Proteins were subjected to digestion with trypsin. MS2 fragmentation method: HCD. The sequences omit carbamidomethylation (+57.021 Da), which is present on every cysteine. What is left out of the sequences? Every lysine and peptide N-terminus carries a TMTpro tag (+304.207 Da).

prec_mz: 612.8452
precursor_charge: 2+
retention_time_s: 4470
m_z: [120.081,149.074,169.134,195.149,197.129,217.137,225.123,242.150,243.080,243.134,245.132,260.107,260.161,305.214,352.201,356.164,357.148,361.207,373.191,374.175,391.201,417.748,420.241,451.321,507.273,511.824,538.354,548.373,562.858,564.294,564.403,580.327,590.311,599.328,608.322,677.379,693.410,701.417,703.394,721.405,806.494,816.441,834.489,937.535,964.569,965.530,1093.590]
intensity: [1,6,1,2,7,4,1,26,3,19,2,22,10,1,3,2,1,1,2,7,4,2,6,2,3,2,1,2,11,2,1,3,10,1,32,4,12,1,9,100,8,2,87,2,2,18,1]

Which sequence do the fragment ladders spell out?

The precursor has m/z 612.8452 and charge 2+, which gives a neutral mass of 1223.676 Da.

We read the b series from the N-terminus, starting from a proton (1.007):
b1 420.241: +419.234 = D with the terminal +304.21
b2 507.273: +87.032 = S
b3 608.322: +101.049 = T
b4 721.405: +113.083 = L/I
b5 834.489: +113.084 = L/I
b6 965.530: +131.041 = M
b7 1093.590: +128.060 = Q
Spacing between the final b ion and MH+ minus water: 113.08 = L/I

The peptide in the match is DSTLIMQL, at 1223.676 Da by calculation. The masses do not tell L from I, so that choice is not read from the ladders.

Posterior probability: 0.99
Matched peaks:
mz,ion
217.137,IM-CO internal
242.150,y2-H2O
243.134,y2-NH3
245.132,IM internal
260.107,MQ internal
260.161,y2
305.214,cleaved tag
373.191,y3-H2O
374.175,y3-NH3
391.201,y3
420.241,b1
507.273,b2
580.327,a3
590.311,b3-H2O
608.322,b3
693.410,a4
703.394,b4-H2O
721.405,b4
806.494,a5
834.489,b5
937.535,a6
965.530,b6
1093.590,b7